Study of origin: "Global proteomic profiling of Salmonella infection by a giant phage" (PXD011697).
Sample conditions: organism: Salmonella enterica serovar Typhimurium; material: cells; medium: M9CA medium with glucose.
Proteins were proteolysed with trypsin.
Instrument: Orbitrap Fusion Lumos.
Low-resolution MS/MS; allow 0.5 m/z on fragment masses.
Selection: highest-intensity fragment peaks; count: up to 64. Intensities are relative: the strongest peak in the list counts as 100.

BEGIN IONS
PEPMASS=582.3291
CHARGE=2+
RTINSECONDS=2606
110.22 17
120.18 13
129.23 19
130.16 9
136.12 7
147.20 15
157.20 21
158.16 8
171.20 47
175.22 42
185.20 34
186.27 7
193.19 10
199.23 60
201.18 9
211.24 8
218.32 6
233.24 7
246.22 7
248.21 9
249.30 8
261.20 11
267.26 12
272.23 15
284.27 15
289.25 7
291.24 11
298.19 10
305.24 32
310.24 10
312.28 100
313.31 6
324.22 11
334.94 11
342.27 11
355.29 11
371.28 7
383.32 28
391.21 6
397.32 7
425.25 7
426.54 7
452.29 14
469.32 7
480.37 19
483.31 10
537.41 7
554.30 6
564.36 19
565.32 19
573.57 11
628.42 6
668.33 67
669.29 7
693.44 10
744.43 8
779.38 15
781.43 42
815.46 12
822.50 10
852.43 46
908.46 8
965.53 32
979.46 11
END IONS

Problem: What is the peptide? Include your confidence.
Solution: VVIAISPGDHR, probability 0.99

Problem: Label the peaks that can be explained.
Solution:
110.22 → immonium H
157.20 → y1-H2O
171.20 → a2
175.22 → y1
199.23 → b2
284.27 → a3
291.24 → y5^2
312.28 → b3 or y2
334.94 → y6^2
355.29 → a4
383.32 → b4
391.21 → y7^2
483.31 → y9^2
565.32 → b6-H2O
573.57 → parent-H2O^2
668.33 → y6
669.29 → y6 iso1
781.43 → y7
852.43 → y8
965.53 → y9